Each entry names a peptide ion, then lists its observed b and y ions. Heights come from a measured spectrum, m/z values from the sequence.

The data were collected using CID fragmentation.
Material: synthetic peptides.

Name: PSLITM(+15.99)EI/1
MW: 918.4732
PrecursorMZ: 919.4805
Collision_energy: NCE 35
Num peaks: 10
298.176 6 b3
408.180 11 y3
411.260 18 b4
509.228 49 y4
512.308 19 b5
622.312 14 y5
659.343 35 b6
735.396 19 y6
788.386 100 b7
822.428 4 y7

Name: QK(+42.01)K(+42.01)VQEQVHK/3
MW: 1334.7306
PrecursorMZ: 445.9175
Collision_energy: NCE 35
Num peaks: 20
147.113 5 y1
256.153 3 y4²⁺
284.172 9 y2
299.171 5 b2
320.674 3 y5²⁺
348.706 2 b5²⁺
383.240 5 y3
384.704 19 y6²⁺
413.227 3 b6²⁺
434.238 100 y7²⁺
469.277 3 b3
477.256 1 b7²⁺
511.299 8 y4
519.291 63 y8²⁺
568.345 4 b4
595.320 10 b9²⁺
604.343 4 y9²⁺
640.341 16 y5
696.404 1 b5
768.400 5 y6

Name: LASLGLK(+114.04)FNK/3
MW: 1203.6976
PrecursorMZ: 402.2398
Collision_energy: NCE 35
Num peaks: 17
147.113 2 y1
185.128 15 b2
261.156 7 y2
272.160 2 b3
325.685 16 y4²⁺
382.227 6 y5²⁺
385.245 10 b4
408.224 11 y3
410.737 8 y6²⁺
442.266 5 b5
467.279 6 y7²⁺
510.795 100 y8²⁺
529.803 1 b9²⁺
546.314 35 y9²⁺
555.350 3 b6
650.362 6 y4
820.468 5 y6

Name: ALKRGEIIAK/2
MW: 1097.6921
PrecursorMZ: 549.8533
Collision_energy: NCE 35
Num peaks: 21
185.128 5 b2
218.150 41 y2
313.223 1 b3
328.198 3 b6²⁺
331.234 16 y3
384.740 14 b7²⁺
441.282 20 b8²⁺
444.318 29 y4
457.793 12 y8²⁺
469.325 11 b4
476.801 31 b9²⁺
514.335 6 y9²⁺
526.346 5 b5
573.361 2 y5
630.382 10 y6
655.389 46 b6
768.473 48 b7
786.483 6 y7
881.557 100 b8
914.578 5 y8
952.594 99 b9

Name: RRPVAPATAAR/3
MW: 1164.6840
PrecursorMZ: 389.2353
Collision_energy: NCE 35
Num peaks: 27
157.108 8 b2²⁺
159.100 2 y3²⁺
175.119 50 y1
205.635 2 b3²⁺
246.156 14 y2
255.169 20 b4²⁺
290.688 34 b5²⁺
293.669 76 y6²⁺
313.210 12 b2
317.193 16 y3
329.188 8 y7²⁺
339.214 7 b6²⁺
374.732 46 b7²⁺
378.722 2 y8²⁺
410.262 2 b3
418.241 66 y4
425.256 30 b8²⁺
427.248 3 y9²⁺
460.775 70 b9²⁺
489.278 50 y5
496.293 77 b10²⁺
505.299 32 y10²⁺
509.331 3 b4
580.368 10 b5
586.331 100 y6
657.368 17 y7
853.489 20 y9

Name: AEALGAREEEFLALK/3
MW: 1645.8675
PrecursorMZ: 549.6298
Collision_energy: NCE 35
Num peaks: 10
201.087 7 b2
272.124 6 b3
385.208 3 b4
528.751 2 b10²⁺
567.811 1 y9²⁺
603.330 2 y10²⁺
631.841 24 y11²⁺
688.383 11 y12²⁺
723.901 100 y13²⁺
788.422 2 y14²⁺

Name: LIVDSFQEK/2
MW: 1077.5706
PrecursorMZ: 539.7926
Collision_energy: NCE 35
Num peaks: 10
227.175 25 b2
326.244 5 b3
404.214 1 y3
426.709 4 y7²⁺
441.271 3 b4
551.282 2 y4
638.314 6 y5
753.341 21 y6
852.410 100 y7
965.494 2 y8

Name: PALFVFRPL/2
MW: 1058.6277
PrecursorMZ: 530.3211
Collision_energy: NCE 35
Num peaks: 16
169.097 24 b2
229.155 26 y2
282.181 40 b3
316.200 4 y5²⁺
385.256 21 y3
416.247 22 b7²⁺
429.250 52 b4
446.276 4 y7²⁺
464.774 5 b8²⁺
481.795 2 y8²⁺
631.393 92 y5
675.386 13 b6
778.461 100 y6
831.488 49 b7
891.545 61 y7
962.582 11 y8

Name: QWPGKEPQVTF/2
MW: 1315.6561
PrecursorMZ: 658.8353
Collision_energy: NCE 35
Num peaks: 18
267.134 16 y2
315.145 29 b2
476.238 6 b8²⁺
494.261 10 y4
501.766 100 y9²⁺
525.772 10 b9²⁺
576.296 81 b10²⁺
591.314 16 y5
594.806 10 y10²⁺
597.314 6 b5
720.356 6 y6
726.357 3 b6
823.410 13 b7
848.451 3 y7
905.473 6 y8
1002.525 77 y9
1050.537 6 b9
1151.584 6 b10

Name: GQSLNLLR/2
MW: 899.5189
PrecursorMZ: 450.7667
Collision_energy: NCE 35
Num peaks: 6
500.246 3 b5
515.330 38 y4
613.330 7 b6
628.414 71 y5
715.446 100 y6
726.414 8 b7

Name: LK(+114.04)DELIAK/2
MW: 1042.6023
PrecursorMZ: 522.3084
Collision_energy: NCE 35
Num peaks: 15
218.150 19 y2
331.234 10 y3
356.229 13 b2
357.195 3 b5²⁺
413.737 1 b6²⁺
444.318 11 y4
465.766 67 y7²⁺
471.256 13 b3
573.361 14 y5
600.299 5 b4
688.388 100 y6
713.383 12 b5
826.467 23 b6
897.504 15 b7
930.525 10 y7